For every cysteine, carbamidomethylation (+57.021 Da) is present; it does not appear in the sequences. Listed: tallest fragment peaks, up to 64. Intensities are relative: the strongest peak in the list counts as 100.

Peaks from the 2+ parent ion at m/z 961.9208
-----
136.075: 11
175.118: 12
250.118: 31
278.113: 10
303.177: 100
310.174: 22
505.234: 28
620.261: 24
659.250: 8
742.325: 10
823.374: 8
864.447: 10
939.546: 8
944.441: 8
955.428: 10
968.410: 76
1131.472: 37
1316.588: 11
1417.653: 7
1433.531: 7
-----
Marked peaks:
136.075,Y immonium
250.118,a2
278.113,b2
310.174,y2
742.325,y6
823.374,y14^2+
955.428,b8
968.410,y8
1131.472,y9
1316.588,y11
1417.653,y12
Proposed peptides: {"NYNNTGKYPESCGQYK": 0.90}
Chemical formula: C82H119N23O29S
Precursor error: +0.3 ppm
Matched intensity: 53%
Bonds covered: 7 of 15
Source protein: Phosphoglucomutase (DPMN_117174, A0A9D4KQ52)
Observed mass: 1921.827 Da
Order not shown by the fragments: N1-Y2, G6-K7, P9-E10, S11-Q14, Y15-K16

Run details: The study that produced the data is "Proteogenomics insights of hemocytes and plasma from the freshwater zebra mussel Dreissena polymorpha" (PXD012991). The sample under study is from Dreissena polymorpha. Cleavage enzyme: trypsin. Instrument of acquisition: Q Exactive.